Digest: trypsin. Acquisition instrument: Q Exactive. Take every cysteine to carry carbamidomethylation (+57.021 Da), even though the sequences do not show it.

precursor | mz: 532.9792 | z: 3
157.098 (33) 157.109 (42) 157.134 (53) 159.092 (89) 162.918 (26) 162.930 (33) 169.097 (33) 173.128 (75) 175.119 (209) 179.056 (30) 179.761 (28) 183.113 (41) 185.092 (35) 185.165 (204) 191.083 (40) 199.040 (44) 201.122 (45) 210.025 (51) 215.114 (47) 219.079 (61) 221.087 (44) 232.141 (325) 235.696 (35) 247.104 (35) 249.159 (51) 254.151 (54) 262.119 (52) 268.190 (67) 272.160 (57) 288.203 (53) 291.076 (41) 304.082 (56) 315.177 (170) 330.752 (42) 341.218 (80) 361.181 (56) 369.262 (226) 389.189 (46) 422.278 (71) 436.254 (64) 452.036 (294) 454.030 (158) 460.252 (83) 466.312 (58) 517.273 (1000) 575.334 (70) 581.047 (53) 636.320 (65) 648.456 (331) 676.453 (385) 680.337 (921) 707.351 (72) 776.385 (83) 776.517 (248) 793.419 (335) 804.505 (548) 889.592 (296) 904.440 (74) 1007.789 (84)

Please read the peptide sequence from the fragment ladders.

Charge 3+ and m/z 532.9792 put the neutral mass of the precursor at 1595.916 Da.

y series, reading in from the C-terminus, initial value water plus a proton (19.018):
y1 175.119: +156.101 = R
y2 232.141: +57.022 = G
y3 361.181: +129.040 = E
y4 460.252: +99.071 = V
y5 517.273: +57.021 = G
y6 680.337: +163.064 = Y
y7 793.419: +113.082 = L/I
Last y ion to whole peptide (MH+): 803.50 = residues not identified by this step

b series, read from the N-terminus, beginning at a proton (1.007):
b(n) 369.262: +368.255 = residues not identified by this step
b(n) 466.312: +97.050 = P
b(n) 676.453: +210.141 = maybe L/I + P; order not shown
b(n) 804.505: +128.052 = Q

Combined: <368.255>P<210.141>QLYGVEGR. These steps give only the mass of each gap. Leu and Ile weigh the same, so both are written L.

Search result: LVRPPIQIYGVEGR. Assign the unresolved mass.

LVR weighs 368.254, for the gap of 368.255.
PI weighs 210.137, for the gap of 210.141.
Calculated mass 1595.915 Da; observed 1595.916 Da.

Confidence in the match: very high, 99%
Marked peaks: 157.098 (internal GV) | 157.109 (y1-H2O) | 175.119 (y1) | 185.165 (a2) | 215.114 (y2-NH3) | 232.141 (y2) | 361.181 (y3) | 369.262 (b3) | 436.254 (internal PPIQ) | 460.252 (y4) | 466.312 (b4) | 517.273 (y5) | 648.456 (a6) | 676.453 (b6) | 680.337 (y6) | 776.385 (y7-NH3) | 776.517 (a7) | 793.419 (y7) | 804.505 (b7)